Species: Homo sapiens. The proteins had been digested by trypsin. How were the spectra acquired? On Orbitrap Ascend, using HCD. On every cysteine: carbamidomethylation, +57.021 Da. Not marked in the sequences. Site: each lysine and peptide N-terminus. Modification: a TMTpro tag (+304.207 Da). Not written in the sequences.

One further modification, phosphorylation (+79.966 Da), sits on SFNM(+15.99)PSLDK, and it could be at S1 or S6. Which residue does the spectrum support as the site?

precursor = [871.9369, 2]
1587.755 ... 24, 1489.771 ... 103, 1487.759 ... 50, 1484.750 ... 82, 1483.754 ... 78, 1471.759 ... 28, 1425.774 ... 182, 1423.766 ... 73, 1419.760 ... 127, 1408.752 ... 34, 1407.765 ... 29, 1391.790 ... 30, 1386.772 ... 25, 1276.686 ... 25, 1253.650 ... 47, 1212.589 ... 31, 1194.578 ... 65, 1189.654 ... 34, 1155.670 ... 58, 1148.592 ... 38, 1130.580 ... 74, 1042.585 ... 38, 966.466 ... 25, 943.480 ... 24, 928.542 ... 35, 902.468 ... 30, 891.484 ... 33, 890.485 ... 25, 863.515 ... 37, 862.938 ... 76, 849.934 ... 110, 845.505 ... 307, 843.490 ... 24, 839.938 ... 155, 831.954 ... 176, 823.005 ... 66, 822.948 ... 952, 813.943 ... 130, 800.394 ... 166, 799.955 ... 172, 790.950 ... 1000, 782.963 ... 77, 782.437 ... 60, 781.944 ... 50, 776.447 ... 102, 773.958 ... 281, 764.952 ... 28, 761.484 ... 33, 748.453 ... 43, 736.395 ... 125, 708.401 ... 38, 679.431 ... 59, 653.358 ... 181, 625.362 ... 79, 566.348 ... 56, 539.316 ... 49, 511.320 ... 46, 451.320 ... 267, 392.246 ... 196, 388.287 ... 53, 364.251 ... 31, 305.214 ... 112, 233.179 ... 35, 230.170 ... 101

b1 at 392.246, b3 at 653.358 and b4 at 800.394 can be matched with the modification on S6, but not with it on S1. SFNM(+15.99)PS(+79.97)LDK, modified at S6.

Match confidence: confident, 99%
Matched peaks:
p-H3PO4++	822.948
y5-H3PO4	845.505
y1	451.320
b1	392.246
b3	653.358
b4	800.394
p-CH4SO++	839.938
b4-CH4SO	736.395
cleaved tag	305.214
a3	625.362
p-H2O++	862.938
b8-H3PO4	1194.578
y3	679.431
y2	566.348
b2	539.316
y8-H3PO4	1253.650
a2	511.320
y4-H3PO4	748.453
a1	364.251
b6-H3PO4	966.466
y5	943.480